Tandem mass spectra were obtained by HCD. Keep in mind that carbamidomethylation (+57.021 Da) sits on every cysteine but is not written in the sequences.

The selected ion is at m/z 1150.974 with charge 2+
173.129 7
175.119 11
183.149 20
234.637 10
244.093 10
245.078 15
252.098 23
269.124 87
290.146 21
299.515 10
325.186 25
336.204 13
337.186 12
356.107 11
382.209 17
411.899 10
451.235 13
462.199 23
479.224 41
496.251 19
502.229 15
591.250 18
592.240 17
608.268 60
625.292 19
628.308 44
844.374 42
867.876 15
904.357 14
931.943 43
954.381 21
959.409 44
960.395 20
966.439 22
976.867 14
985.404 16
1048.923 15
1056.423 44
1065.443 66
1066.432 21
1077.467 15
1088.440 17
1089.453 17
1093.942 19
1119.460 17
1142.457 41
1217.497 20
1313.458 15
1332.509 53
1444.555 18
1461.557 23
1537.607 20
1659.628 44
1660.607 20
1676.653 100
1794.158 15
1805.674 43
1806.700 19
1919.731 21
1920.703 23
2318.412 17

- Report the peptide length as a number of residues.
  It contains 21 residues.

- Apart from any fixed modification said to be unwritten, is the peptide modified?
  No, nothing to report.

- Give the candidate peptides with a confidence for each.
  NGPLNESQEDEEDSEHGTSLN (0.99)

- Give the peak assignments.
  internal NE 244.09
internal ED 245.08
b3-17 252.10
b3 269.12
internal PLN 325.19
b4 382.21
b5-17 479.22
b5 496.25
b6-17 608.27
b6 625.29
y6 628.31
y8 844.37
y9 959.41
y19-18^2 1056.42
y19^2 1065.44
b10-18 1066.43
y10 1088.44
y10 M+1 1089.45
y20^2 1093.94
prec-17^2 1142.46
y11 1217.50
y12 1332.51
y13-17 1444.56
y13 1461.56
y15-17 1659.63
y15 1676.65
y16 1805.67
y17 1919.73

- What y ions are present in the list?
  y6, y8, y9, y10, y11, y12, y13, y15, y16, y17, y19 and y20.

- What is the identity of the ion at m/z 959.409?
  Peak m/z 959.409 -> y9: the last 9 residues (DSEHGTSLN), charge 1+.

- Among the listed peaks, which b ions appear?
  b3, b4, b5 and b6.